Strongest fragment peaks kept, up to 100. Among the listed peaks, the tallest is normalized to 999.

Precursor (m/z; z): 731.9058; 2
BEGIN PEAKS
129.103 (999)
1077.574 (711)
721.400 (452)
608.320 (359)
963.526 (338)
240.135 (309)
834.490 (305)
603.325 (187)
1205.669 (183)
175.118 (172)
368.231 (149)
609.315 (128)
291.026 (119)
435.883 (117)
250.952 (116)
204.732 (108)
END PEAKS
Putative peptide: EKKNEIIAQYAR
Estimated confidence: 99%
PTMs: none; Precursor mass error: +2.1 ppm; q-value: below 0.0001; Protein: Small ribosomal subunit protein uS15 (rpsO, Q04JE2); Organism: Streptococcus pneumoniae; Precursor neutral mass: 1461.797 Da
Peak annotations:
175.118 y1
240.135 b2-H2O
368.231 b3-H2O
603.325 y10^2
608.320 y5
721.400 y6
834.490 y7
963.526 y8
1077.574 y9
1205.669 y10

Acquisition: The study's record names Streptococcus pneumoniae TIGR4 and Streptococcus pneumoniae D39. The proteins underwent trypsin digestion. The mass spectrometer used for acquisition was Q Exactive HF.